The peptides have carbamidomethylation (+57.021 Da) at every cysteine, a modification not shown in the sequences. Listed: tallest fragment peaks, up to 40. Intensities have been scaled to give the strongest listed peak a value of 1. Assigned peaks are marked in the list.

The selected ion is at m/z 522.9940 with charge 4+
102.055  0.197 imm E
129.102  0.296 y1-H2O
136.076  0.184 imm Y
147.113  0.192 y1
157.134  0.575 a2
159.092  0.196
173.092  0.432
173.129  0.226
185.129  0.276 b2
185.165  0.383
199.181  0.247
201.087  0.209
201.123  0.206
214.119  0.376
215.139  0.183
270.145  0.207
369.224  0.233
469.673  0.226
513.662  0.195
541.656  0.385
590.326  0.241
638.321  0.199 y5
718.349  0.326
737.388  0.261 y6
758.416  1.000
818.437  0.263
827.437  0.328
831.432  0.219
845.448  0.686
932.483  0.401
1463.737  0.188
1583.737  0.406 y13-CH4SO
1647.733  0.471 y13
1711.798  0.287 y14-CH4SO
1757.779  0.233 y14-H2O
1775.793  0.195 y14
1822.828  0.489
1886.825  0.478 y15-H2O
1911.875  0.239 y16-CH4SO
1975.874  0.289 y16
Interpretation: LAEQAERYDEM[+15.9949]VESM[+15.9949]KK [fairly confident, 90%]
Modifications: oxidation on M11 and oxidation on M15
Monoisotopic mass: 2087.9504 Da
Mass error: -1.7 ppm
Matched intensity: 38%
Bond coverage: 7 of 16
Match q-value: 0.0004
Precursor neutral mass: 2087.947 Da
Order taken from the database: A5-M11, E13-K16

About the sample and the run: Derived from Homo sapiens. Protein digestion was performed with trypsin. The spectra were recorded on Q Exactive HF. The software merged each recognised isotope cluster into one peak at charge 1.